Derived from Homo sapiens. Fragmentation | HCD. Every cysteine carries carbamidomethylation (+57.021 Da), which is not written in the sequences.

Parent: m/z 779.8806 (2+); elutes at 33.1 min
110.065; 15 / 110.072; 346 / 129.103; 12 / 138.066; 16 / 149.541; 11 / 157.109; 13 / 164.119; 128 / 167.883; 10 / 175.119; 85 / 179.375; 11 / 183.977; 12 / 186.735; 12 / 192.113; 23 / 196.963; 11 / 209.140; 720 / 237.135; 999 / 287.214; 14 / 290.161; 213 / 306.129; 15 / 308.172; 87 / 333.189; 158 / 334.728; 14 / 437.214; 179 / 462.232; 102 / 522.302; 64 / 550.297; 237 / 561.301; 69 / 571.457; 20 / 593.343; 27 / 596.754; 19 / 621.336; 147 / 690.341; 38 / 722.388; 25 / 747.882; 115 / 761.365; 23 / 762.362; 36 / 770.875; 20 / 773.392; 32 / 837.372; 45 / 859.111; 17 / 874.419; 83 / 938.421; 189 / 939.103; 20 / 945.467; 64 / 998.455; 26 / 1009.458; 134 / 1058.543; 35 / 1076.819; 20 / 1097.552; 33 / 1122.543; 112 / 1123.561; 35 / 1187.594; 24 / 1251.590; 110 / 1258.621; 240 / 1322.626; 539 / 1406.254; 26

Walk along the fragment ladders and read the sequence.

A neutral mass of 1557.747 Da follows from the precursor at m/z 779.8806 with charge 2+.

y series, reading in from the C-terminus, initial value water plus a proton (19.018):
y1 175.119: +156.101 = R
y3 333.189: +158.070 = tentatively A + S, or G + T, order unknown
y4 462.232: +129.043 = E
y5 561.301: +99.069 = V
y6 690.341: +129.040 = E
y7 837.372: +147.031 = M(+15.99)
y8 938.421: +101.049 = T
y9 1009.458: +71.037 = A
y10 1122.543: +113.085 = L/I
y11 1251.590: +129.047 = E
y12 1322.626: +71.036 = A
Step from the final y ion to the whole peptide (MH+): 236.13 = tentatively H + V, order unknown

From a start of one proton (1.007), the b ions read from the N-terminal end:
b2 237.135: +236.128 = tentatively H + V, order unknown
b3 308.172: +71.037 = A
b4 437.214: +129.042 = E
b5 550.297: +113.083 = L/I
b6 621.336: +71.039 = A
b7 722.388: +101.052 = T
b9 998.455: +276.067 = tentatively E + M(+15.99), order unknown

Result: {236.128}AELATM[+15.9949]EVE{158.070}R, incomplete where a mass is shown. Leu and Ile weigh the same, so both are written L.

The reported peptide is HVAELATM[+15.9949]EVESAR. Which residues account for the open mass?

- HV: calculated 236.127, observed 236.128
- SA: calculated 158.069, observed 158.070
Its calculated mass is 1557.746 Da, and the precursor gives 1557.747.

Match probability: 99%
Ions assigned: 110.072: Imm-H, 157.109: y1-H2O, 175.119: y1, 209.140: a2, 237.135: b2, 290.161: b3-H2O, 308.172: b3, 333.189: y3, 437.214: b4, 462.232: y4, 522.302: a5, 550.297: b5, 561.301: y5, 593.343: a6, 621.336: b6, 690.341: y6, 722.388: b7, 747.882: prec-CH4SO++, 770.875: prec-H2O++, 837.372: y7, 938.421: y8, 945.467: y9-CH4SO, 998.455: b9, 1009.458: y9, 1058.543: y10-CH4SO, 1122.543: y10, 1187.594: y11-CH4SO, 1251.590: y11, 1258.621: y12-CH4SO, 1322.626: y12